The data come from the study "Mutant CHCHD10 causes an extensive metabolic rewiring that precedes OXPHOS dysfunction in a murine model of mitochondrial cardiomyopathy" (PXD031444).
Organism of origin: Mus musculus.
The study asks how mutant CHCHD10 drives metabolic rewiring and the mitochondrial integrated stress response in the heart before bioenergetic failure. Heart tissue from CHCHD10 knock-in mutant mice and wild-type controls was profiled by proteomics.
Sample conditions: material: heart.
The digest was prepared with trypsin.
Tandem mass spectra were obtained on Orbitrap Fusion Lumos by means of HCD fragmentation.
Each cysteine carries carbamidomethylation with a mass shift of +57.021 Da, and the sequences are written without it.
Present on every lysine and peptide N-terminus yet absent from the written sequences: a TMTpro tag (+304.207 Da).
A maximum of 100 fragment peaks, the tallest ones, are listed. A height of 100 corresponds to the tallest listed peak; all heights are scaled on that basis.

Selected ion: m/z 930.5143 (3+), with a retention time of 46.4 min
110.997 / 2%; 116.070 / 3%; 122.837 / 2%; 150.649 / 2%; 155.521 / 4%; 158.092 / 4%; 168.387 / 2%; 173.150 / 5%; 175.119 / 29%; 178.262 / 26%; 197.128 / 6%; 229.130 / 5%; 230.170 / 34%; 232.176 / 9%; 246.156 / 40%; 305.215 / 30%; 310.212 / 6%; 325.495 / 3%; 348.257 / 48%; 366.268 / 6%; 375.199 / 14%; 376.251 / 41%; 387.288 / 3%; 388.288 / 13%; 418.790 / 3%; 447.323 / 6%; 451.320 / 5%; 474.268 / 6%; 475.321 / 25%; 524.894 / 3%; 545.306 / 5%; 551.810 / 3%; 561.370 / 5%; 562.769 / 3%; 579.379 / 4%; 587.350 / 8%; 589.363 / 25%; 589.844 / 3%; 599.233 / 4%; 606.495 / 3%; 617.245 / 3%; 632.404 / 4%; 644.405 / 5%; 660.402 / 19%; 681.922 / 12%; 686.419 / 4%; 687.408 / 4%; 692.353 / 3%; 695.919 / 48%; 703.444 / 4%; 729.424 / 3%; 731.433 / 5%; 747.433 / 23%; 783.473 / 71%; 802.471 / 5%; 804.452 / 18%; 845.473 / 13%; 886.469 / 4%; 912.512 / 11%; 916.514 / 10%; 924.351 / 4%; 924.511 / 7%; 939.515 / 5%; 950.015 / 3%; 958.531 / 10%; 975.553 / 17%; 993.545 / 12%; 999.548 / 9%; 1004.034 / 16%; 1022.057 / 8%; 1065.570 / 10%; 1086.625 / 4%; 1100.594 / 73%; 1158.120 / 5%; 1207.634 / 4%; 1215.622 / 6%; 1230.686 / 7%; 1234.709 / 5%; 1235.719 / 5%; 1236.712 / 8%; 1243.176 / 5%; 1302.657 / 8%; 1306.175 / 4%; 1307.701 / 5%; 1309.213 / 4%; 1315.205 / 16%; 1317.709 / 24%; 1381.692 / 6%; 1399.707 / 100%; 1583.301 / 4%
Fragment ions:
175.119  y(1)
246.156  y(2)
375.199  y(3)
474.268  y(4)
587.350  y(5)
686.419  y(6)
783.473  y(7)
912.512  y(8)
999.548  y(9)
1100.594  y(10)
1215.622  y(11)
1302.657  y(12)
1399.707  y(13)
916.514  y(14)^2+
993.545  y(16)^2+
1022.057  y(17)^2+
1065.570  y(18)^2+
1158.120  y(20)^2+
376.251  b(1)
475.321  b(2)
589.363  b(3)
660.402  b(4)
747.433  b(5)
804.452  b(6)
958.531  b(8)
695.919  b(9)^2+
845.473  b(12)^2+
939.515  b(14)^2+
1004.034  b(15)^2+
158.092  y(1)-NH3
229.130  y(2)-NH3
1381.692  y(13)-H2O
729.424  b(5)-H2O
687.408  b(9)-NH3^2+
348.257  a(1)
447.323  a(2)
561.370  a(3)
632.404  a(4)
924.511  p-H2O^3+
197.128  internal PV
310.212  internal PVL
617.245  internal PSDTSE
644.405  internal GPGK
305.215  tag ion
Top hit: AVNASGPGKPSDTSEPVLVEAR (prob. 99%)
Formula: C108[13C]14H203N29[15N]4O40; Theoretical neutral mass: 2788.5216 Da; Intensity explained: 73%; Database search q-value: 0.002; Protein's organism: Mus musculus; Observed mass: 2788.521 Da; Order not shown by the fragments: P7-G8